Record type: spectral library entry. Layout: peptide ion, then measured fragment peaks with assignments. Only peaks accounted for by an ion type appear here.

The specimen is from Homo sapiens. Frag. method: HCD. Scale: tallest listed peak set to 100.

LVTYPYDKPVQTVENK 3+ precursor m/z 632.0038
129.103; 9 <y1-H2O>
130.087; 2 <y1-NH3>
136.076; 8 <imm(Y)>
147.113; 4 <y1>
185.165; 100 <a2>
201.124; 6 <internal VT>
213.160; 48 <b2>
233.129; 11 <internal YP-CO>
237.124; 32 <internal TY-CO>
244.130; 6 <y2-NH3>
247.109; 3 <internal TY-H2O>
261.125; 7 <internal YP>
261.157; 17 <y2>
265.119; 10 <internal TY>
296.198; 30 <b3-H2O>
314.208; 24 <b3>
372.190; 5 <y3-H2O>
376.151; 22 <internal PYD>
390.200; 6 <y3>
449.276; 5 <a4>
459.262; 15 <b4-H2O>
477.274; 3 <b4>
489.270; 3 <y4>
504.247; 18 <internal PYDK>
539.218; 1 <internal YPYD>
579.817; 1 <b10-H2O++>
590.318; 9 <y5>
660.846; 1 <y11++>
700.366; 6 <y6-H2O>
709.372; 63 <y12++>
718.380; 4 <y6>
790.905; 11 <y13++>
832.916; 2 <y14-NH3++>
841.428; 29 <y14++>
841.929; 33 <y14++ isotope>
897.479; 2 <y8-NH3>
914.497; 34 <y8>
1042.588; 7 <y9>
1417.741; 4 <y12>
Reliability: 0.99